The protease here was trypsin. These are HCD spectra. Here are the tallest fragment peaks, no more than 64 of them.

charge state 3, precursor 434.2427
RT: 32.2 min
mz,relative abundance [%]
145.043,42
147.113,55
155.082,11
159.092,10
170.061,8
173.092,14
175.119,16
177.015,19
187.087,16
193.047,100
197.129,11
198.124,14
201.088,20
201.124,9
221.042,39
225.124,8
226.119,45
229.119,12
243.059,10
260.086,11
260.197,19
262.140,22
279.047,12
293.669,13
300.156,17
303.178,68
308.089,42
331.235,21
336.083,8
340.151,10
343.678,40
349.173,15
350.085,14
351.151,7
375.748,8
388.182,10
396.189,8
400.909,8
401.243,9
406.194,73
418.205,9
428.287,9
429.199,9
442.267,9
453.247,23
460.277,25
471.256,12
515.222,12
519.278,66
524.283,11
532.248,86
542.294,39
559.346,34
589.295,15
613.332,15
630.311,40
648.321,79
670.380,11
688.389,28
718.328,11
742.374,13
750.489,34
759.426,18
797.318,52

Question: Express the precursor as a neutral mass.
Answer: It comes to 1299.706 Da, via (m/z − 1.00728) × 3.

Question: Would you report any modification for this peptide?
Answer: None.

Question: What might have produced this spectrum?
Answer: KTGPSAAEVEAIK
Confidence: very strong

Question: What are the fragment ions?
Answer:
147.113: y1
542.294: b6
559.346: y5
688.389: y6
460.277: y4
453.247: b5-H2O
331.235: y3
260.197: y2
759.426: y7
300.156: int. AEV
613.332: b7
742.374: b8
471.256: b5
670.380: y6-H2O
524.283: b6-H2O
429.199: int. AEVE
442.267: y4-H2O

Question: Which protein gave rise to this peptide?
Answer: Small nuclear ribonucleoprotein polypeptide A' (snrpa1, F1R300), residues 192 to 204.

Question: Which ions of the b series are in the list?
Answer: b5, b6, b7 and b8.

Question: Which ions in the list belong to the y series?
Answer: y1, y2, y3, y4, y5, y6 and y7.